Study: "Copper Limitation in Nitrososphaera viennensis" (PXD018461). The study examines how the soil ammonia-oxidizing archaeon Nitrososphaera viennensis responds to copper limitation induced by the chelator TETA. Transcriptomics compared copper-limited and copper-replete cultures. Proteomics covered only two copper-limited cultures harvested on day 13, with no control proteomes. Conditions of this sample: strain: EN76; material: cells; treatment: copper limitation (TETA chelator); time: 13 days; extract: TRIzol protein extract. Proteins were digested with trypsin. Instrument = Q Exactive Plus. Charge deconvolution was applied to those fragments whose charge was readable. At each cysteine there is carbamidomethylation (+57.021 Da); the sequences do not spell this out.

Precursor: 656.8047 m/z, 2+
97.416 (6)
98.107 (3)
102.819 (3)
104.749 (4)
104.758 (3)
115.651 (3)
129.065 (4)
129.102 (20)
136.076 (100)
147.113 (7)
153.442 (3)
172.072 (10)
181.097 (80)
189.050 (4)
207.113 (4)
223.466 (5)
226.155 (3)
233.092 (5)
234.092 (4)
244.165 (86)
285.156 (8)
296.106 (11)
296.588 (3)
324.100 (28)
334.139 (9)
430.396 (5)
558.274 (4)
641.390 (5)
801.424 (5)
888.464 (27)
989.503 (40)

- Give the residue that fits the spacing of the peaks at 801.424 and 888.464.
  gap=87.040; residue=serine (S); residue mass=87.032

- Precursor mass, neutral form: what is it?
  1311.595 Da; that is (m/z − 1.00728) times 2.

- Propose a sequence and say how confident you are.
  YCTSCGVQIPK, 99%

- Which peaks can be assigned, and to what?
  147.113 -> y1, 244.165 -> y2, 641.390 -> y6, 801.424 -> y7, 888.464 -> y8, 989.503 -> y9, 324.100 -> b2, 129.102 -> y1-H2O, 226.155 -> y2-H2O, 296.106 -> a2, 285.156 -> int GVQ, 136.076 -> imm(Y)

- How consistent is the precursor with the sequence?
  Theory gives m/z 656.8048; the error is then -0.2 ppm.